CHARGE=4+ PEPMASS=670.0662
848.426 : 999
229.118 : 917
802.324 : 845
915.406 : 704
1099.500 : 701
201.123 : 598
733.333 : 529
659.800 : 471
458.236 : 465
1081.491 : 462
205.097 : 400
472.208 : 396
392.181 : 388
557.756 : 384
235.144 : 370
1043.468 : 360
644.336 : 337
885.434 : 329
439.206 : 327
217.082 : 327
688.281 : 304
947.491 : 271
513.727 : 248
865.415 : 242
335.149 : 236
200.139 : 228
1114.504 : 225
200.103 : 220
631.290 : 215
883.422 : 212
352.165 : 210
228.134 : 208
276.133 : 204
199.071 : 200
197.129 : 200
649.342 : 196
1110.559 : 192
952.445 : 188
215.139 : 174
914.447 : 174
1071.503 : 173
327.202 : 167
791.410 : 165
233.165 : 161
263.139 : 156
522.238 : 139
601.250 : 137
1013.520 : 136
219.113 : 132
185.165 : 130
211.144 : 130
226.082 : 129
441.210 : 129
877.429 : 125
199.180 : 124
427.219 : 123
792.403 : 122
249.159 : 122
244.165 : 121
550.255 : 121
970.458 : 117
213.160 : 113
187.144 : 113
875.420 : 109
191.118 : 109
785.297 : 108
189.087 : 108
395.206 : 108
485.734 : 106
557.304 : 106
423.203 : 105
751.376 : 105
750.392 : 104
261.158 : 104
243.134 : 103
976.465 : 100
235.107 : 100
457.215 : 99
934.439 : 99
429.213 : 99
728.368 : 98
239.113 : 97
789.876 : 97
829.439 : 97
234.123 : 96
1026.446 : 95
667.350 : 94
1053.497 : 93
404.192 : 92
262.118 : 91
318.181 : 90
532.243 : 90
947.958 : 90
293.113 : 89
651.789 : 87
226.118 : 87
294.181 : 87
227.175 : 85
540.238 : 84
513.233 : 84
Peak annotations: 335.149 y2 +C[+57.0215]R | 472.208 y3 +H | 601.250 y4 +E | 688.281 y5 +S | 802.324 y6 +N | 915.406 y7 +I | 1043.468 y8 +Q | 522.238 y8++ | 1114.504 y9 +A | 557.756 y9++ | 631.290 y10++ +F | 659.800 y11++ +G | 733.333 y12++ +F | 789.876 y13++ +I | 457.215 b4 | 667.350 b6 +PL | 883.422 b8 +TD | 970.458 b9 +S | 485.734 b9++ | 1099.500 b10 +E | 550.255 b10++ | 785.297 y6-NH3 | 1026.446 y8-NH3 | 513.233 y8-H2O++ | 513.727 y8-NH3++ | 1053.497 y18-H2O++ | 226.082 b2-H2O | 439.206 b4-H2O | 649.342 b6-H2O | 750.392 b7-H2O | 751.376 b7-NH3 | 865.415 b8-H2O | 952.445 b9-H2O | 1081.491 b10-H2O | 1071.503 a10 | 187.144 int. LT-CO | 189.087 int. TD-CO | 191.118 int. FA-CO | 197.129 int. LT-H2O | 199.071 int. TD-H2O | 200.103 int. AQ | 200.139 int. IN-CO | 205.097 int. FG | 211.144 int. PL | 215.139 int. LT | 217.082 int. TD | 219.113 int. FA | 228.134 int. IN | 233.165 int. IF-CO | 243.134 int. EI | 261.158 int. IF | 276.133 int. GFA | 318.181 int. IFG | 352.165 int. FGF | 404.192 int. GFAQ | 423.203 int. FGFA | 427.219 int. PLTD
Candidates, best first:
1) ENGRPLTDSEIFGFAQINSEHC[+57.0215]R (confidence 0.99)
Modifications: carbamidomethylation on C22
Mass error: +0.2 ppm
Bond coverage: 16 of 22
Precursor neutral mass: 2676.236 Da

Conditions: The enzyme used for digestion was trypsin. Instrument: Q Exactive (fragmentation by HCD).